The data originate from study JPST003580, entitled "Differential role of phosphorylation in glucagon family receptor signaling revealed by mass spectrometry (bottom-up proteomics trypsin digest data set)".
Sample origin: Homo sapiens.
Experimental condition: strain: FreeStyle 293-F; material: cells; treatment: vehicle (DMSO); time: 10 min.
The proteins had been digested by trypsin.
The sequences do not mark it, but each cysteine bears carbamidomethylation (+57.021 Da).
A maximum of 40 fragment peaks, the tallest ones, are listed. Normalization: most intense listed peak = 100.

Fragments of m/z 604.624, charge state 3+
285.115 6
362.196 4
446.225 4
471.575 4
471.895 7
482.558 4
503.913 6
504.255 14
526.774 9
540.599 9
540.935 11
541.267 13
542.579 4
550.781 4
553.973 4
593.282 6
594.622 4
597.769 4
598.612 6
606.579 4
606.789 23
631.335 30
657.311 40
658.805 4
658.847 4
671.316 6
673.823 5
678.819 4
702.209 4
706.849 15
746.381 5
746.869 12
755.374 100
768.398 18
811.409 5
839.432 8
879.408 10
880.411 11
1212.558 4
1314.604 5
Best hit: SSQPVTCNVAHPATNTK
Estimated confidence: very strong
Alternatives: none
PTMs: only the fixed ones; Molecular formula: C74H122N24O27S; Theoretical neutral mass: 1810.8632 Da; Cleavages seen: 9 of 16; Termini: one end was not made by the enzyme; Residues whose order the peaks leave open: S1-Q3, N8-V9, P12-T14, N15-K17
What each peak is: 285.115 b3-H2O | 362.196 y3 | 446.225 y4-NH3 | 526.774 y10++ | 598.612 prec-H2O+++ | 606.789 y11++ | 631.335 y6 | 657.311 y12++ | 671.316 int PVTCNV | 706.849 y13++ | 746.869 y14-NH3++ | 755.374 y14++ | 768.398 y7 | 839.432 y8 | 1212.558 y11